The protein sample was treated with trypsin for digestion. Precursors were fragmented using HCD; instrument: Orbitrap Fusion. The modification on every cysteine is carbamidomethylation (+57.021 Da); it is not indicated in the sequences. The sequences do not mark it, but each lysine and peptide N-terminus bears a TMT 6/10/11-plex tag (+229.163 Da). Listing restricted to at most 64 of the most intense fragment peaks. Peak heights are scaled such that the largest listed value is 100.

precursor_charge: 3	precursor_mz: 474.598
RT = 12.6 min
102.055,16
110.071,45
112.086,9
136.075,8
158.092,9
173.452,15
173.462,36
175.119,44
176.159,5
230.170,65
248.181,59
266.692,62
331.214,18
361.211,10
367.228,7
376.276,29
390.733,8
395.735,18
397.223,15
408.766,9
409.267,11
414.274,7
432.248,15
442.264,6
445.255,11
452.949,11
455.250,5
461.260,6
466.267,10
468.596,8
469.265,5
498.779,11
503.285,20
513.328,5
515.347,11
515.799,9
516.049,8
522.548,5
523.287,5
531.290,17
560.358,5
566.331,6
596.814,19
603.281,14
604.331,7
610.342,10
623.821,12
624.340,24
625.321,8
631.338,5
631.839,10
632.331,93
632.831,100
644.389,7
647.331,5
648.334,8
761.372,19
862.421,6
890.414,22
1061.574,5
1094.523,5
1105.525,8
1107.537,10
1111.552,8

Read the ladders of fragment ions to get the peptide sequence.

Precursor: m/z 474.598; charge: 3+; neutral mass: 1420.772 Da.

From a start of one proton (1.007), the b ions read from the N-terminal end:
b1 361.211: +360.204 = M with the terminal +229.16
b2 432.248: +71.037 = A
b3 503.285: +71.037 = A
b4 632.331: +129.046 = E
b5 761.372: +129.041 = E
b6 890.414: +129.042 = E
From the last b ion up to MH+ less water: 513.35 = a gap that fits K(+229.16) + R (order open)

That gives MAAEEE<513.35>; these steps do not settle the rest.

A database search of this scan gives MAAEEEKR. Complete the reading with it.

Gap 513.35 -> K[TMT6plex]R (513.359)
The whole peptide comes to 1420.775 Da, against 1420.772 measured.

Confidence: confident, 99%
Assignments:
ion	m/z
y1	175.119
y2++	266.692
y3++	331.214
y4++	395.735
y7	1061.574
y7++	531.290
b1	361.211
b2	432.248
b3	503.285
b4	632.331
b5	761.372
b6	890.414
b7++	624.340
y1-NH3	158.092
y2-NH3	515.347
y3-NH3	644.389
a4	604.331
a6	862.421
parent-H2O+++	468.596
imm(E)	102.055
imm(R-NH3)	112.086
tag ion	230.170